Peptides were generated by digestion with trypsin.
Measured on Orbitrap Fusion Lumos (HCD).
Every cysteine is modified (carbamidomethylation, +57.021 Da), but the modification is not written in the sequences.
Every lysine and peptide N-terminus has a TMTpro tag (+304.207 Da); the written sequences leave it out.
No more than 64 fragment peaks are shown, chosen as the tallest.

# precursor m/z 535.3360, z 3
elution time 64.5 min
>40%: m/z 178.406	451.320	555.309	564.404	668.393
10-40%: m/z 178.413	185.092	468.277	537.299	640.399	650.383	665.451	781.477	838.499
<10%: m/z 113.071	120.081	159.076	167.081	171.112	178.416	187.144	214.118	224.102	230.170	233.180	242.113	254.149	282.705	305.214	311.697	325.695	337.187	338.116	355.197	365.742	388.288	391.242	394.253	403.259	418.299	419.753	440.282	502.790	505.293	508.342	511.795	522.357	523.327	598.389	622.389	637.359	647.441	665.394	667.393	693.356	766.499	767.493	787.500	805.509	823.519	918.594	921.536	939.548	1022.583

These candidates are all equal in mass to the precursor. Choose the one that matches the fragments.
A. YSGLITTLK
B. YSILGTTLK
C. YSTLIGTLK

It's B: YSILGTTLK. Looking at matched b and y ions, we get 9 for A, 12 for B and 7 for C.

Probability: 99%
Fragment ions: {"451.32": "y1", "668.39": "b3", "564.40": "y2", "555.31": "b2", "781.48": "b4", "838.50": "b5", "650.38": "b3-H2O", "665.45": "y3", "468.28": "b1", "640.40": "a3", "537.30": "b2-H2O", "805.51": "y5-H2O", "440.28": "a1", "823.52": "y5", "921.54": "b6-H2O", "305.21": "tag ion", "1022.58": "b7-H2O", "282.71": "y2++", "766.50": "y4", "403.26": "y5-H2O++", "939.55": "b6", "171.11": "int. LG", "918.59": "y6-H2O", "159.08": "int. GT", "647.44": "y3-H2O"}